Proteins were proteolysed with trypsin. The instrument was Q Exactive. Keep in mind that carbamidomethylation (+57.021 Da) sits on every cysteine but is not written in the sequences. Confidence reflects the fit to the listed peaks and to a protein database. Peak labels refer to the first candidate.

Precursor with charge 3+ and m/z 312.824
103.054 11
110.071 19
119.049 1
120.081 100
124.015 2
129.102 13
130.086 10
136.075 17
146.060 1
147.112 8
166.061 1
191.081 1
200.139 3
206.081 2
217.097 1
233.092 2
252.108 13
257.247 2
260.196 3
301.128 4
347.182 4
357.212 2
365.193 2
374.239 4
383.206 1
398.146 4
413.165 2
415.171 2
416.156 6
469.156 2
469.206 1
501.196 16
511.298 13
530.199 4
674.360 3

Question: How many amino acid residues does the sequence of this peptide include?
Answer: Residue count: 7.

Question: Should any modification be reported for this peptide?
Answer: Negative.

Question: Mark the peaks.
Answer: 147.112 [y1]; 260.196 [y2]; 374.239 [y3]; 511.298 [y4]; 674.360 [y5]; 129.102 [y1-H2O]; 130.086 [y1-NH3]; 357.212 [y3-NH3]; 252.108 [int(HN)]; 301.128 [int(YH)]; 365.193 [int(HNL)]; 415.171 [int(YHN)]; 416.156 [int(DYH)]; 530.199 [int(DYHN)]; 110.071 [imm(H)]; 120.081 [imm(F)]; 136.075 [imm(Y)]

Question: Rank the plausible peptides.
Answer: FDYHNLK - confident

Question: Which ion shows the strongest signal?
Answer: m/z 120.081 = imm(F); the immonium ion of phenylalanine.